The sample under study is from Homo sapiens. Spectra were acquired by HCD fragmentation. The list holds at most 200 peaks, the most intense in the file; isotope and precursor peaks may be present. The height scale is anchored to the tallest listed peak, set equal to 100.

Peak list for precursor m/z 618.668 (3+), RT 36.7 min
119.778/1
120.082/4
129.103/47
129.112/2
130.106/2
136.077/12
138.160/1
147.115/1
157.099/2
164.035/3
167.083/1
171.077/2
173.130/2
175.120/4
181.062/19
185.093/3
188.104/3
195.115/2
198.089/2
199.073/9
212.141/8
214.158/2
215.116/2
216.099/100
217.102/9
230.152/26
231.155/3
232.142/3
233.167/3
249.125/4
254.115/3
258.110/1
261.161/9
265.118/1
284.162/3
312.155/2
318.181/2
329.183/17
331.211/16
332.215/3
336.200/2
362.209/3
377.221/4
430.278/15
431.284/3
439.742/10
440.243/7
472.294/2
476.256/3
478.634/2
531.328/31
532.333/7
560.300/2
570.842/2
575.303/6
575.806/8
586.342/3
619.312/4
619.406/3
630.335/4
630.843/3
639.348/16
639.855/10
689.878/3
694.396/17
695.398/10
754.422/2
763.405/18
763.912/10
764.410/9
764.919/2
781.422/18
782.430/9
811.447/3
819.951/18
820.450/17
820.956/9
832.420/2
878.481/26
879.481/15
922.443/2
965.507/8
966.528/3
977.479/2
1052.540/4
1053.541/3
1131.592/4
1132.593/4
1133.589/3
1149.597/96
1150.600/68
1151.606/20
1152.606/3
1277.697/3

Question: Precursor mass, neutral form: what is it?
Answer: Subtract 1.00728 from the m/z and multiply the result by 3: 1852.982 Da.

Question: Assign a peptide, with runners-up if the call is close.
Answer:
* SQIFTKPSSPSYTVVGR	very high, 99%

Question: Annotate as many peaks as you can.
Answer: 120.082 immonium F | 129.103 internal VG-CO | 130.106 internal VG-CO iso1 | 136.077 immonium Y | 157.099 internal VG | 167.083 internal PS-H2O | 175.120 y1 | 185.093 internal PS | 188.104 a2 | 198.089 b2-H2O | 199.073 b2-NH3 | 212.141 internal TK-H2O | 215.116 y2-NH3 | 216.099 b2 | 217.102 b2 iso1 | 230.152 internal TK | 231.155 internal TK iso1 | 232.142 y2 | 233.167 internal IF-CO | 249.125 internal FT | 261.161 internal IF | 265.118 internal YT | 312.155 b3-NH3 | 329.183 b3 | 331.211 y3 | 332.215 y3 iso1 | 362.209 internal IFT | 377.221 internal FTK | 430.278 y4 | 431.284 y4 iso1 | 439.742 y8^2 | 440.243 y8^2 iso1 | 476.256 b4 | 531.328 y5 | 532.333 y5 iso1 | 575.303 y11^2 | 575.806 y11^2 iso1 | 630.335 y12-H2O^2 | 630.843 y12-H2O^2 iso1 | 639.348 y12^2 | 639.855 y12^2 iso1 | 689.878 y13^2 | 694.396 y6 | 695.398 y6 iso1 | 763.405 y14^2 | 763.912 y14^2 iso1 | 764.410 y14^2 iso2 | 781.422 y7 | 782.430 y7 iso1 | 811.447 y15-NH3^2 | 819.951 y15^2 | 820.450 y15^2 iso1 | 820.956 y15^2 iso2 | 878.481 y8 | 879.481 y8 iso1 | 965.507 y9 | 1052.540 y10 | 1053.541 y10 iso1 | 1131.592 y11-H2O | 1132.593 y11-NH3 | 1133.589 y11-NH3 iso1 | 1149.597 y11 | 1150.600 y11 iso1 | 1151.606 y11 iso2 | 1152.606 y11 iso3 | 1277.697 y12

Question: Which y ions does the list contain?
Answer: y1, y2, y3, y4, y5, y6, y7, y8, y9, y10, y11, y12, y13, y14 and y15.